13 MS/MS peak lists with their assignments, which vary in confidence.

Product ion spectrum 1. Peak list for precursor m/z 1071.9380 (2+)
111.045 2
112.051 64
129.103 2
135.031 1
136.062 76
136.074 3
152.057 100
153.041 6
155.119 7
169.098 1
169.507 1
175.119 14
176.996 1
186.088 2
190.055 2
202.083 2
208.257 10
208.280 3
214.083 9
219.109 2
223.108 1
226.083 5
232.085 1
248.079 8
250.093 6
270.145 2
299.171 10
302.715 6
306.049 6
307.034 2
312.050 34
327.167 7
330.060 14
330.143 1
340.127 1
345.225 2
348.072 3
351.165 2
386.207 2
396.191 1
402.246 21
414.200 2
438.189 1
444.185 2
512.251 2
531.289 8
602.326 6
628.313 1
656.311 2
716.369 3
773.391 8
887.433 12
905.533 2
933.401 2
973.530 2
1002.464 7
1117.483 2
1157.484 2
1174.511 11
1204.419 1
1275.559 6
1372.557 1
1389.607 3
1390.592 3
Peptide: SGSIS[+79.9663]GGQNTGDDNGNAEGGLR (tentative, 60%) / SGS[+79.9663]ISGGQNTGDDNGNAEGGLR (speculative, 25%) / S[+79.9663]GSISGGQNTGDDNGNAEGGLR (speculative, 15%)
Protein: Cell wall biogenesis protein phosphatase Ssd1 (gul-1, Q1K842)
Identified fragments under the best match: 402.246 is y(4), 175.119 is y(1), 887.433 is y(9), 1174.511 is y(12), 214.083 is b(3)-H2O, 531.289 is y(5), 773.391 is y(8), 327.167 is b(4)-H2O, 1002.464 is y(10), 1275.559 is y(13), 602.326 is y(6), 1389.607 is y(14), 716.369 is y(7), 345.225 is y(3), 414.200 is b(5)-H3PO4, 1117.483 is y(11), 1157.484 is y(12)-NH3

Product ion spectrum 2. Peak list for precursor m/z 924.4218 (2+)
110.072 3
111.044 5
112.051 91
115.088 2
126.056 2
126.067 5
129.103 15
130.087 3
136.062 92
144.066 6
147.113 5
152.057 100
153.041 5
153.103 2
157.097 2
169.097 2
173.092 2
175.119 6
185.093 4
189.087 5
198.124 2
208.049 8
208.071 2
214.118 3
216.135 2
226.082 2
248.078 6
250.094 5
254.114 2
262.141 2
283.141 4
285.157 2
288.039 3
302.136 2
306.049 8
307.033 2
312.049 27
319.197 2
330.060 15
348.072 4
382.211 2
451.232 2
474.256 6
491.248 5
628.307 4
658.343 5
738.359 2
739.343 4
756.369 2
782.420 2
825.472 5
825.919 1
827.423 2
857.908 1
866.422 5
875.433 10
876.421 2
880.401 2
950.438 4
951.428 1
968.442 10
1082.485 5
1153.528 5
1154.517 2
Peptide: KSS[+79.9663]VNVANPDQHGDATK (fair, 80%) / KS[+79.9663]SVNVANPDQHGDATK (speculative, 10%)
Protein: DUF1760-domain-containing protein (NCU00295, Q7RZR9)
Identified fragments under the best match: 129.103 is y(1)-H2O, 968.442 is y(9), 875.433 is prec-H3PO4 2+, 1153.528 is y(11), 491.248 is y(5), 147.113 is y(1), 1082.485 is y(10), 739.343 is y(7)-NH3, 628.307 is y(6), 950.438 is y(9)-H2O, 110.072 is immonium H, 130.087 is y(1)-NH3, 216.135 is b(2), 880.401 is b(8), 319.197 is y(3), 198.124 is b(2)-H2O, 738.359 is y(7)-H2O, 782.420 is b(8)-H3PO4, 756.369 is y(7), 285.157 is b(3)-H3PO4, 951.428 is y(9)-NH3

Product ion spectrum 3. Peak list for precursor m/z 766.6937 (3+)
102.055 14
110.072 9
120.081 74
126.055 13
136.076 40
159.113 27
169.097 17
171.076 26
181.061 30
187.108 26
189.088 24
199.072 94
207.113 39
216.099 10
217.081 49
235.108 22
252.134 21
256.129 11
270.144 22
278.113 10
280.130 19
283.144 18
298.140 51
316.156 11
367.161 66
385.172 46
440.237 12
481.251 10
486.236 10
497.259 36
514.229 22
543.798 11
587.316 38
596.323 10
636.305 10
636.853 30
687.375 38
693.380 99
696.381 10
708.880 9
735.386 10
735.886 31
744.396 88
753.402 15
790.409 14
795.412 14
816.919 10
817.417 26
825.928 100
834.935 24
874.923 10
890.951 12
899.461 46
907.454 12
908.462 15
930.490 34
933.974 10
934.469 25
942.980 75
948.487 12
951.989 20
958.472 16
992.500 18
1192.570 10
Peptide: ESVSFYNTVSRPAS[+79.9663]PVGGHRA (good, 95%)
Calculated monoisotopic mass: 2297.0590 Da
Matched intensity: 68%
Backbone bonds with an ion: 8 of 20
Protein: Glutamate 5-kinase (pro-4, Q7RYM2)
Order not fixed by the main ion series: E1-S2, S4-F5, Y6-V9, S10-S14, G18-A21
Identified fragments: 825.928 is y(16)-H3PO4 2+, 693.380 is y(7), 199.072 is b(2)-H2O, 744.396 is y(15)-H3PO4 2+, 942.980 is y(18)-H3PO4 2+, 120.081 is immonium F, 298.140 is b(3)-H2O, 217.081 is b(2), 385.172 is b(4)-H2O, 899.461 is y(17)-H3PO4 2+, 136.076 is immonium Y, 207.113 is SF-CO internal, 587.316 is y(12)-H3PO4 2+, 687.375 is y(14)-H3PO4 2+, 497.259 is y(5), 930.490 is y(10)-H3PO4, 636.853 is y(13)-H3PO4 2+, 159.113 is SV-CO internal, 187.108 is SV internal, 189.088 is a(2), 235.108 is SF internal, 992.500 is y(19)-H3PO4 2+, 169.097 is PA internal, 102.055 is a(1), 440.237 is y(4), 316.156 is b(3), 543.798 is y(11)-H3PO4 2+, 278.113 is YN internal, 596.323 is y(6), 216.099 is NT internal, 636.305 is y(12) 2+, 874.923 is y(16) 2+, 110.072 is immonium H

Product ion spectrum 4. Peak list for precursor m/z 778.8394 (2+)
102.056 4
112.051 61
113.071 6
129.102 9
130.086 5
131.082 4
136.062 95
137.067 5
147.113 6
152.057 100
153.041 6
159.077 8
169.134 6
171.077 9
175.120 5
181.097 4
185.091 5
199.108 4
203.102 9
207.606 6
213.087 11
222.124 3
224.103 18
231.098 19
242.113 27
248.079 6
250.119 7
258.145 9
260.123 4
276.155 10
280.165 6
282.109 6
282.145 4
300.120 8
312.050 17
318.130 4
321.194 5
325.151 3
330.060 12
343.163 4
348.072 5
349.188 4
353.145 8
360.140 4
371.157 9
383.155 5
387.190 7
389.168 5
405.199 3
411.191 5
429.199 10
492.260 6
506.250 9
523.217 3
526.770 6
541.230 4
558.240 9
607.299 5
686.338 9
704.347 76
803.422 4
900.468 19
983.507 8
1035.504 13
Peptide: ASTEST[+79.9663]PVPTTEEK (good, 95%) / ASTES[+79.9663]TPVPTTEEK (speculative, 5%)
Calculated monoisotopic mass: 1555.6655 Da
Matched intensity: 36%
Backbone bonds with an ion: 11 of 13
Protein: Srp40 C-terminal domain-containing protein (NCU04047, Q7RZG9)
Order not fixed by the main ion series: A1-S2, S5-T6
Identified fragments under the best match: 704.347 is y(6), 242.113 is b(3)-H2O, 900.468 is y(8), 276.155 is y(2), 429.199 is PTTE internal, 371.157 is b(4)-H2O, 686.338 is y(6)-H2O, 506.250 is y(4), 558.240 is PTTEE internal, 258.145 is y(2)-H2O, 129.102 is y(1)-H2O, 159.077 is b(2), 983.507 is y(9)-H3PO4, 300.120 is STE-H2O internal, 387.190 is y(3)-H2O, 147.113 is y(1), 492.260 is y(9)-H3PO4 2+, 130.086 is y(1)-NH3, 389.168 is b(4), 607.299 is y(5), 131.082 is a(2), 260.123 is b(3), 318.130 is STE internal, 360.140 is TEE internal, 102.056 is immonium E, 803.422 is y(7), 405.199 is y(3)

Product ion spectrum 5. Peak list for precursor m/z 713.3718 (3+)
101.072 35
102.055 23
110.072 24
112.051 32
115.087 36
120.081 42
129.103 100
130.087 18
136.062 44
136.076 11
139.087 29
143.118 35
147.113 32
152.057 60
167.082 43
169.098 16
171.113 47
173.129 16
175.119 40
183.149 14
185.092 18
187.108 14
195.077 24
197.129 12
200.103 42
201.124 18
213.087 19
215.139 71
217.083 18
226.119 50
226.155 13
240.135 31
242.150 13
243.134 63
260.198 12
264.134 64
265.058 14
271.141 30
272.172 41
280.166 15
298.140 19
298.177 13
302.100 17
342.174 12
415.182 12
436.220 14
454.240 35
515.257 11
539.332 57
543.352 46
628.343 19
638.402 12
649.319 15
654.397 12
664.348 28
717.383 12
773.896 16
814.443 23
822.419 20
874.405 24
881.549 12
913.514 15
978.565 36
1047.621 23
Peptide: AVAQAAQQPQPS[+79.9663]PIQPSLVK (good, 90%)
Calculated monoisotopic mass: 2137.0933 Da
Matched intensity: 24%
Backbone bonds with an ion: 5 of 19
Protein: NCT transcriptional regulatory complex subunit A (NCU06405, Q7RW27)
Order not fixed by the main ion series: A1-V2, Q4-S12, P13-Q15, P16-V19
Identified fragments: 129.103 is y(1)-H2O, 215.139 is y(4)-NH3 2+, 171.113 is b(2), 543.352 is y(5), 143.118 is a(2), 101.072 is immonium Q, 147.113 is y(1), 1047.621 is y(10)-H3PO4, 130.087 is y(1)-NH3, 242.150 is b(3), 881.549 is y(8)

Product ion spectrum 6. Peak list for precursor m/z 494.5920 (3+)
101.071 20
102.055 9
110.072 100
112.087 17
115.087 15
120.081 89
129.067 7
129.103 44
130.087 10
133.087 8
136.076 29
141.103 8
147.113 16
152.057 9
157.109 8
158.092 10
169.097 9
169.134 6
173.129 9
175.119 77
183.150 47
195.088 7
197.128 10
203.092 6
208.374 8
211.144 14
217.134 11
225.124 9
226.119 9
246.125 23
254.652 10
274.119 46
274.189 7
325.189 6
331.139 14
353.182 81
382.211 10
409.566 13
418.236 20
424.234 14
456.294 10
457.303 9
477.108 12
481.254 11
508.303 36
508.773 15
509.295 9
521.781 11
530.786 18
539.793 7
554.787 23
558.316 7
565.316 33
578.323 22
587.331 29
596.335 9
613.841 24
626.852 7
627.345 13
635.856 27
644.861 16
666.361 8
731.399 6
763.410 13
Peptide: IPLERPTS[+79.9663]PHVR (good, 90%) / IPLERPT[+79.9663]SPHVR (speculative, 10%)
Calculated monoisotopic mass: 1480.7552 Da
Matched intensity: 33%
Backbone bonds with an ion: 4 of 11
Protein: histidine kinase (nik-2, V5IR18)
Order not fixed by the main ion series: I1-P2, L3-S8, P9-H10
Identified fragments under the best match: 110.072 is immonium H, 175.119 is y(1), 183.150 is a(2), 508.303 is y(4), 587.331 is y(10)-H3PO4 2+, 635.856 is y(11)-H3PO4 2+, 530.786 is y(9)-H3PO4 2+, 112.087 is immonium R-NH3, 211.144 is b(2), 158.092 is y(1)-NH3, 254.652 is y(4) 2+, 102.055 is immonium E, 157.109 is y(1)-H2O, 274.189 is y(2)

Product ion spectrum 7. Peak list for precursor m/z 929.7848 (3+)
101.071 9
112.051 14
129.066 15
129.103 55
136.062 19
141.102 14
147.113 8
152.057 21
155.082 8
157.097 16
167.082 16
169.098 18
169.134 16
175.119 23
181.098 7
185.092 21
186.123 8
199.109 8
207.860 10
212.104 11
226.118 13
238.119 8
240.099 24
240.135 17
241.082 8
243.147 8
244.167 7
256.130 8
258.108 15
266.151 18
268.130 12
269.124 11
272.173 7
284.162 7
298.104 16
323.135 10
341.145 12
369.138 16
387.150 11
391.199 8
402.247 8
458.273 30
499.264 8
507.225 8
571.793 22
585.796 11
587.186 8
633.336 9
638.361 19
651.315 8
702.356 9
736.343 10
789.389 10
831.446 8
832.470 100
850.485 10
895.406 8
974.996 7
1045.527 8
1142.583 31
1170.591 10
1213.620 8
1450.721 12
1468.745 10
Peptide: EQTPSVVGAGAGGKPGT[+79.9663]APPSEVGGSTVGR (tentative, 40%) / EQT[+79.9663]PSVVGAGAGGKPGTAPPSEVGGSTVGR (speculative, 25%) / EQTPS[+79.9663]VVGAGAGGKPGTAPPSEVGGSTVGR (speculative, 25%)
Protein: TAFII28-like protein domain-containing protein (NCU07775, Q1K687)
Identified fragments under the best match: 1142.583 is y(12), 240.099 is b(2)-H2O, 175.119 is y(1), 571.793 is y(12) 2+, 258.108 is b(2), 341.145 is b(3)-H2O, 1450.721 is y(16)-H3PO4, 633.336 is y(7), 101.071 is immonium Q, 1213.620 is y(13), 241.082 is b(2)-NH3, 1045.527 is y(11), 974.996 is y(23)-H3PO4 2+

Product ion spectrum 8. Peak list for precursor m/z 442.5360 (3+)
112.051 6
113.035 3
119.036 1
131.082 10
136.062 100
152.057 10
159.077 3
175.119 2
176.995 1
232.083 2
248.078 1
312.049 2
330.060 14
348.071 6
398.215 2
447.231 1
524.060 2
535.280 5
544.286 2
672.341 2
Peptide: SASART[+79.9663]PGAGSQR (tentative, 60%) / SAS[+79.9663]ARTPGAGSQR (speculative, 30%)
Protein: MIF4G domain-containing protein (NCU07868, U9WGE0)
Identified fragments under the best match: 131.082 is a(2), 535.280 is y(11)-H3PO4 2+, 159.077 is b(2), 672.341 is y(7), 175.119 is y(1), 447.231 is y(4)

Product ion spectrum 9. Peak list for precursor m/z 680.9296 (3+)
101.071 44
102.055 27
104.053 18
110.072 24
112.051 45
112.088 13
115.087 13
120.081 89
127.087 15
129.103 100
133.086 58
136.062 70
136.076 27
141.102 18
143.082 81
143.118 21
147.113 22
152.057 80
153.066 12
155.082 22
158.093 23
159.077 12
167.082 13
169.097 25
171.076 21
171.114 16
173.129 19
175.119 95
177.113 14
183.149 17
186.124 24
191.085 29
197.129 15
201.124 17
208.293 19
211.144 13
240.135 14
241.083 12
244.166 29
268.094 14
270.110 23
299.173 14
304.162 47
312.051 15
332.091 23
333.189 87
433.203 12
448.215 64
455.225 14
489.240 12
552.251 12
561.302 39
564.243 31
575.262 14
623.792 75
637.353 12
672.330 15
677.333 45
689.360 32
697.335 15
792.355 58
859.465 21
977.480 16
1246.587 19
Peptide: SMS[+79.9663]M[+15.9949]DFPGDGKDLMEER (tentative, 45%) / S[+79.9663]MSM[+15.9949]DFPGDGKDLMEER (tentative, 40%) / SM[+15.9949]S[+79.9663]MDFPGDGKDLMEER (speculative, 10%)
Protein: Glycerophosphocholine phosphodiesterase Gde1 (NCU01747, Q1K5R7)
Identified fragments under the best match: 175.119 is y(1), 120.081 is immonium F, 623.792 is y(11) 2+, 792.355 is y(6), 304.162 is y(2), 677.333 is y(5), 564.243 is y(4), 191.085 is a(2), 102.055 is immonium E, 270.110 is PGD internal, 158.093 is y(1)-NH3, 1246.587 is y(11), 104.053 is immonium M, 977.480 is y(8), 697.335 is y(12) 2+, 455.225 is PGDGK internal, 575.262 is y(10) 2+, 112.088 is immonium R-NH3, 433.203 is y(3), 489.240 is y(8) 2+

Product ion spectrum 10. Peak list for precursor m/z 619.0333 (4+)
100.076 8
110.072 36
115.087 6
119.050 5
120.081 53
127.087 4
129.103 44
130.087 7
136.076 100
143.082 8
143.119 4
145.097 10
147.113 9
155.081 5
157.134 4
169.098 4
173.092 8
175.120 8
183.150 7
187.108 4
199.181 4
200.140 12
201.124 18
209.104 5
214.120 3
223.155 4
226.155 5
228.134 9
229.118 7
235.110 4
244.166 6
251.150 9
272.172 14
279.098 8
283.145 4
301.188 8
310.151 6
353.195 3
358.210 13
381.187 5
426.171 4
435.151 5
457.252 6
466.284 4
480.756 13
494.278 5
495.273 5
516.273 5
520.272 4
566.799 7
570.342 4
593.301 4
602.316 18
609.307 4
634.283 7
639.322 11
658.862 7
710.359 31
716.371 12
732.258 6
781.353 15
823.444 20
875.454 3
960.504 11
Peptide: AKS[+79.9663]YSDFYDIATAHLAGSHGGPK (tentative, 60%) / AKSYS[+79.9663]DFYDIATAHLAGSHGGPK (tentative, 40%)
Protein: Conserved oligomeric Golgi complex subunit 3 (NCU02268, Q7S598)
Identified fragments under the best match: 136.076 is immonium Y, 120.081 is immonium F, 129.103 is y(1)-H2O, 110.072 is immonium H, 710.359 is y(8), 823.444 is y(9), 602.316 is y(13) 2+, 201.124 is DI-CO internal, 781.353 is b(7)-H3PO4, 480.756 is y(10) 2+, 358.210 is y(4), 716.371 is y(15) 2+, 200.140 is b(2), 960.504 is y(10), 639.322 is y(7), 145.097 is AT-CO internal, 147.113 is y(1), 251.150 is HL internal, 173.092 is AT internal, 279.098 is YD internal, 301.188 is y(3), 229.118 is DI internal, 130.087 is y(1)-NH3, 566.799 is y(12) 2+, 634.283 is b(6)-H3PO4, 658.862 is y(14) 2+, 244.166 is y(2), 310.151 is TAH internal, 732.258 is b(6), 495.273 is y(5), 209.104 is AH internal, 381.187 is ATAH internal, 155.081 is GP internal, 516.273 is y(11) 2+, 226.155 is y(2)-H2O, 127.087 is GP-CO internal, 223.155 is HL-CO internal

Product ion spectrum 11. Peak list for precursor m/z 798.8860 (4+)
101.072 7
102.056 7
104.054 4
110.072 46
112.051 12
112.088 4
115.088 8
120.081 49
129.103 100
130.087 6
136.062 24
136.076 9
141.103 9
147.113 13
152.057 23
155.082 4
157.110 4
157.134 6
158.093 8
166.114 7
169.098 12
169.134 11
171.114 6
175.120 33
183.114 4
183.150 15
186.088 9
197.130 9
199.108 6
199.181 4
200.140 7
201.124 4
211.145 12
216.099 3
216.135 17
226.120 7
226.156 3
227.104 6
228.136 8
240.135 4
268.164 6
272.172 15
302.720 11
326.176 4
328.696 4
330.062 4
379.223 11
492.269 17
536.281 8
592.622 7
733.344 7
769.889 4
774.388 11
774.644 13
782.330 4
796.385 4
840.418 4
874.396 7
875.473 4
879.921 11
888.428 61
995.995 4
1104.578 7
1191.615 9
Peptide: GVS[+79.9663]PRPIEGTGASKPSGHNNGEPETPVERR (good, 85%) / anything else (speculative, 15%)
Calculated monoisotopic mass: 3191.5109 Da
Matched intensity: 62%
Backbone bonds with an ion: 9 of 29
Protein: Uncharacterized protein (NCU06349, Q7S9V7)
Order not fixed by the main ion series: G1-P6, I7-A12, S13-K14, P15-S16, G17-E22, P23-E24, P26-E28
Identified fragments: 129.103 is a(2), 888.428 is y(16) 2+, 110.072 is immonium H, 175.120 is y(1), 492.269 is y(8) 2+, 216.135 is SK internal, 183.150 is PI-CO internal, 774.644 is prec-H3PO4 4+ 13C, 211.145 is PI internal, 169.134 is PV-CO internal, 379.223 is y(6) 2+, 774.388 is prec-H3PO4 4+, 879.921 is y(16)-NH3 2+, 197.130 is PV internal, 1191.615 is b(13)-H3PO4, 158.093 is y(1)-NH3, 592.622 is y(16) 3+, 166.114 is y(2) 2+, 226.120 is b(3)-H3PO4, 102.056 is immonium E, 1104.578 is b(12)-H3PO4, 171.114 is TP-CO internal, 199.108 is TP internal, 227.104 is EP internal, 328.696 is y(5) 2+, 995.995 is y(18) 2+, 112.088 is immonium R-NH3, 840.418 is y(24) 3+, 796.385 is y(14) 2+, 157.110 is y(1)-H2O, 875.473 is b(9)-H3PO4, 226.156 is KP internal, 216.099 is GTG internal

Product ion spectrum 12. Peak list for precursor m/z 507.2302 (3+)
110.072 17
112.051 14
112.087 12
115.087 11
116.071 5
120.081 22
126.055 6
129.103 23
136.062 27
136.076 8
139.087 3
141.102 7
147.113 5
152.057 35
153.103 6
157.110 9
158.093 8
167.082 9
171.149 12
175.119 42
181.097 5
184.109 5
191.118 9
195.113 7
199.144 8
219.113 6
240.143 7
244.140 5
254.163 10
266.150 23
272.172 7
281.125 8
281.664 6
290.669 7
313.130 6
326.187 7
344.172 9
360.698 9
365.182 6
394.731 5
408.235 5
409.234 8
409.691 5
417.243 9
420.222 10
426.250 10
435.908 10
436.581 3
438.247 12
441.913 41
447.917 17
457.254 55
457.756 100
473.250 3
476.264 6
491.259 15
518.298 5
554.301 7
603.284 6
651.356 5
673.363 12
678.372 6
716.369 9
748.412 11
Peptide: RRPS[+79.9663]TAS[+79.9663]IASASR (fair, 80%) / RRPST[+79.9663]AS[+79.9663]IASASR (speculative, 20%)
Protein: Hemolysin-III channel protein Izh2 (NCU04987, Q7S0E1)
Identified fragments under the best match: 175.119 is y(1), 491.259 is y(5), 112.087 is immonium R-NH3, 673.363 is y(7)-H3PO4, 420.222 is y(4), 157.110 is b(2) 2+, 158.093 is y(1)-NH3, 326.187 is b(6)-H3PO4 2+, 290.669 is b(5)-H3PO4 2+, 240.143 is b(4)-H3PO4 2+, 409.691 is b(7)-H3PO4 2+, 244.140 is y(2)-H2O, 651.356 is b(6)-H3PO4, 473.250 is y(5)-H2O

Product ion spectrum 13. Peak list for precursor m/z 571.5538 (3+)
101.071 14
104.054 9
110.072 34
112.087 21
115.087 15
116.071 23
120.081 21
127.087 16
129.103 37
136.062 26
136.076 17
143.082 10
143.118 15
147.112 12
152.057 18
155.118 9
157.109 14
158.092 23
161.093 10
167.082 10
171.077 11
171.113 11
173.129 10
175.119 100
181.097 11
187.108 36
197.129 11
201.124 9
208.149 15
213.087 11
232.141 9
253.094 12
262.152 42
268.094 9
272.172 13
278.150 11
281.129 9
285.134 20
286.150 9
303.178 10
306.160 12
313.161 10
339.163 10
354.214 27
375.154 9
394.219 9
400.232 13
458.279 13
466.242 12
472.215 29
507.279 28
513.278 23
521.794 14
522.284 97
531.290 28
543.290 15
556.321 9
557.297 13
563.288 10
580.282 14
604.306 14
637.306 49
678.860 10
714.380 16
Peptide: HFS[+79.9663]QTS[+79.9663]DLGNYQR (tentative, 40%) / HFSQT[+79.9663]S[+79.9663]DLGNYQR (tentative, 40%) / HFS[+79.9663]QT[+79.9663]SDLGNYQR (speculative, 20%)
Protein: Phospholipid-transporting ATPase (NCU00352, Q7RZL3)
Identified fragments under the best match: 175.119 is y(1), 637.306 is y(5), 110.072 is immonium H, 158.092 is y(1)-NH3, 120.081 is immonium F, 112.087 is immonium R-NH3, 285.134 is b(2), 136.076 is immonium Y, 580.282 is y(4), 157.109 is y(1)-H2O, 101.071 is immonium Q, 466.242 is y(3), 303.178 is y(2), 286.150 is y(2)-NH3

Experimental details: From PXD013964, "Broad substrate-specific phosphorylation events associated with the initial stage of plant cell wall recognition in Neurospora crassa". The sample was sourced from Neurospora crassa. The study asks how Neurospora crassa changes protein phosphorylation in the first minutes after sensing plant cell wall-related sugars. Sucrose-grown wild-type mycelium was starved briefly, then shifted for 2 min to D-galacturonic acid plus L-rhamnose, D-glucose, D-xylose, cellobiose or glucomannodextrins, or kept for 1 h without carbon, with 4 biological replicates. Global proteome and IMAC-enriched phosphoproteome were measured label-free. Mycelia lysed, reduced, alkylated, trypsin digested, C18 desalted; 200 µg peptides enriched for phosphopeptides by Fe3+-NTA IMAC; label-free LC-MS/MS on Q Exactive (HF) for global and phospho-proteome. Protease used: trypsin.